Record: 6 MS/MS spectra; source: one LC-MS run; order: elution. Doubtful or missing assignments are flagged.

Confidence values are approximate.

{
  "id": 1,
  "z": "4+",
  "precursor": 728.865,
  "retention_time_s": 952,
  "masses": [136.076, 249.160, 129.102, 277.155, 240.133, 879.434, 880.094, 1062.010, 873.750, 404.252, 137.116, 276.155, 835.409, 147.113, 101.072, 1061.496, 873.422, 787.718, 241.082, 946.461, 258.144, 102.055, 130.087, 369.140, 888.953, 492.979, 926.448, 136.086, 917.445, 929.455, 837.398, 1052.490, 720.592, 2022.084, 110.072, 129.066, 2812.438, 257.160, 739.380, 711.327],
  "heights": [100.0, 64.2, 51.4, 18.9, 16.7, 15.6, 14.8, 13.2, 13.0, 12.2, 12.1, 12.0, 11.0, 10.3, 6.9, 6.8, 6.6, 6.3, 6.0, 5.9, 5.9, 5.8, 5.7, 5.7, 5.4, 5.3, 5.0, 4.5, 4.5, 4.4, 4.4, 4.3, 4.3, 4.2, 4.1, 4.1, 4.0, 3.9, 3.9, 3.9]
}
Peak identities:
101.072 → imm(Q)
102.055 → imm(E)
129.102 → y1-H2O
130.087 → y1-NH3
136.076 → imm(Y)
147.113 → y1
249.160 → a2
257.160 → int. QK
258.144 → y2-H2O
276.155 → y2
277.155 → b2
404.252 → y3
835.409 → y7
879.434 → y22+++
888.953 → y15++
946.461 → y16++
1052.490 → y18-H2O++
1061.496 → y18++
Matches:
- YLEEQKTEN(deam)GKDKEQKQTNTDKEK (low, 60%)
- YLEEQKTENGKDKEQKQTNTDKEK selected as M+1 (very low, 25%)

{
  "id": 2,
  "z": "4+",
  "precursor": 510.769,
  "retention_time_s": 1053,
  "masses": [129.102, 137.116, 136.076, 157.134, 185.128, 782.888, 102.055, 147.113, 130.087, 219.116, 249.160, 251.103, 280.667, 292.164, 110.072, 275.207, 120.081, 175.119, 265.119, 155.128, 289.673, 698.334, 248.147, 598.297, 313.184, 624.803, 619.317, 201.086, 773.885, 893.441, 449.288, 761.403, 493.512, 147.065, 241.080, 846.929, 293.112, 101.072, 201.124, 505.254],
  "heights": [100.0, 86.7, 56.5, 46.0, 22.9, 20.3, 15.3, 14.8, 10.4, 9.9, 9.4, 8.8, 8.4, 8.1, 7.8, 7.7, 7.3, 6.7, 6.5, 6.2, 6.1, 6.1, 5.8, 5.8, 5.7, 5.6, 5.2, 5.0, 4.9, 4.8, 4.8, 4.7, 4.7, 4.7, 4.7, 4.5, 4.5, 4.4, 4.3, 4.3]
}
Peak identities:
102.055 → imm(E)
129.102 → y1-H2O
130.087 → y1-NH3
136.076 → imm(Y)
147.113 → y1
157.134 → a2
185.128 → b2
275.207 → y2
619.317 → y15+++
761.403 → y6
773.885 → y13-H2O++
782.888 → y13++
846.929 → y14++
Matches:
- AIYKSSEEDKKEEEVKK (fairly high, 90%)
Molecular formula: C88H146N22O33 | Bonds covered: 6 of 16 | Order taken from the database: A1-I2, S5-K11, E12-V15

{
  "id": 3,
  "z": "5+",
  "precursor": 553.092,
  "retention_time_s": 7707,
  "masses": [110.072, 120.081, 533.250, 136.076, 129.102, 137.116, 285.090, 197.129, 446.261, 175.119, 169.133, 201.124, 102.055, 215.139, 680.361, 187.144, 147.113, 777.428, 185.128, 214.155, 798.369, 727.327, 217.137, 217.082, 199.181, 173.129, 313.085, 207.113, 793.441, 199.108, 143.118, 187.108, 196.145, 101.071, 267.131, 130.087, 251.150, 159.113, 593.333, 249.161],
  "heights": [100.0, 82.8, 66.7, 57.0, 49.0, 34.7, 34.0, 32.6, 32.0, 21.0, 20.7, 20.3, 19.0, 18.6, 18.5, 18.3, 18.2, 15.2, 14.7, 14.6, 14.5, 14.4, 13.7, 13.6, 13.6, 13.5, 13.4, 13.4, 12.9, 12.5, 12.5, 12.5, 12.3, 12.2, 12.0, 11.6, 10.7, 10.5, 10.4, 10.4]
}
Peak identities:
101.071 → a1
102.055 → imm(E)
110.072 → imm(H)
120.081 → imm(F)
175.119 → y1
214.155 → a2
267.131 → y4++
533.250 → y4
727.327 → y6
798.369 → y7
Matches:
- QLLTPEHVLRQVDVTSFAGHPC(cam)TR (low, 60%)

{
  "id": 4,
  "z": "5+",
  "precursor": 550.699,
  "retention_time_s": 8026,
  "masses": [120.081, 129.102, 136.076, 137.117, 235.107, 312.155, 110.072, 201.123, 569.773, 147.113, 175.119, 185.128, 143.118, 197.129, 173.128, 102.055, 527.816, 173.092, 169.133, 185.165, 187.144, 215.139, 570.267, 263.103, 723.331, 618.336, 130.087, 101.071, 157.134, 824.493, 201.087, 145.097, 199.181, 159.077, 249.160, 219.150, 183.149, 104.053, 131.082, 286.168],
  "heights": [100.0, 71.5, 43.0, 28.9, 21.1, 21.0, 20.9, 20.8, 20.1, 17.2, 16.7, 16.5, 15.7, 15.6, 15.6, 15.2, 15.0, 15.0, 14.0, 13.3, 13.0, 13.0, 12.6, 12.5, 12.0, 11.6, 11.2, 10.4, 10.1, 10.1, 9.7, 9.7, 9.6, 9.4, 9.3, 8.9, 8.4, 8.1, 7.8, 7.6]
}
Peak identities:
102.055 → imm(E)
120.081 → imm(F)
129.102 → y1-H2O
130.087 → y1-NH3
147.113 → y1
173.092 → a2
201.087 → b2
201.123 → y2-NH3
312.155 → b3-NH3
527.816 → b10++
569.773 → y10++
723.331 → y6
Matches:
- AEKNGVKITLPVDFVTADKFDENAK (low, 60%)

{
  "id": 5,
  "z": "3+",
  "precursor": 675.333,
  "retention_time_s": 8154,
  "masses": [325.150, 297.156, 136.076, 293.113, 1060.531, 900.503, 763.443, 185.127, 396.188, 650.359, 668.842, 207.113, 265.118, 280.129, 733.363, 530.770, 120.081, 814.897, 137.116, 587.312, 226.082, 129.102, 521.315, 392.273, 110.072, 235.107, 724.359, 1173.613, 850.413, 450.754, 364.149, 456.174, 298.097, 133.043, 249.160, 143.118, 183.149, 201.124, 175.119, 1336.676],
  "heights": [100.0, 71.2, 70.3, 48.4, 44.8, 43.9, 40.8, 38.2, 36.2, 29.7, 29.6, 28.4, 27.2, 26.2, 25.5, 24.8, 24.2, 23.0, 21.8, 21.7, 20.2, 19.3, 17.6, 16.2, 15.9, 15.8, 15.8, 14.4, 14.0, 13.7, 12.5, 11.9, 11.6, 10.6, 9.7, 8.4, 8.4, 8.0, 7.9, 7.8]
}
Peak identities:
133.043 → imm(C(cam))
136.076 → imm(Y)
175.119 → y1
226.082 → b2
297.156 → a3
325.150 → b3
396.188 → b4
Matches:
- (pyro)-QNVAYQYLC(cam)RLEEAKR (medium, 80%)
- QNVAYEYLC(cam)HLEEAKR selected as M+1 (very low, 10%)

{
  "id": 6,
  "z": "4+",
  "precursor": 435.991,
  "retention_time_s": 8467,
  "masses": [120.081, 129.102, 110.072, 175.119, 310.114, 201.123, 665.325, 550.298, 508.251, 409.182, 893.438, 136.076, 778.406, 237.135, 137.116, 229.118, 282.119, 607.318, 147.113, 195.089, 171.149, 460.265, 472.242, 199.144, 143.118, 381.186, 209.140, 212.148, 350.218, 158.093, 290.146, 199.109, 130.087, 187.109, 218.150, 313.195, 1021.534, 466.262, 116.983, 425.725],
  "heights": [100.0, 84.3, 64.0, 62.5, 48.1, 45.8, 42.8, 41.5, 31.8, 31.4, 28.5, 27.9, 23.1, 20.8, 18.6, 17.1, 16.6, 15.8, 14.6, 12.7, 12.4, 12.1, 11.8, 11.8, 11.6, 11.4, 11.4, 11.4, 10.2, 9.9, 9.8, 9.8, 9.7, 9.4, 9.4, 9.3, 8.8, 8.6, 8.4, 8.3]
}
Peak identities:
110.072 → imm(H)
120.081 → imm(F)
158.093 → y1-NH3
171.149 → int. VV-CO
175.119 → y1
195.089 → int. GH
199.144 → int. VV
201.123 → a2
209.140 → int. HV-CO
229.118 → b2
237.135 → int. HV
290.146 → y2
310.114 → int. N(deam)GH
409.182 → int. N(deam)GHV
472.242 → int. KDLD
550.298 → y4
665.325 → y5
778.406 → y6
893.438 → y7
1021.534 → y8
Matches:
- LN(deam)GHVVVKDLDIFDR (high, 99%)
Molecular formula: C78H125N21O24 | Bonds covered: 8 of 14 | Order taken from the database: L1-N2, G3-V7, I12-F13

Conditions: The material is from Homo sapiens. Sample conditions: material: breast tumour tissue (FFPE) spiked with super-SILAC mix. Protein digestion was performed with trypsin. The experiment used HCD for fragmentation.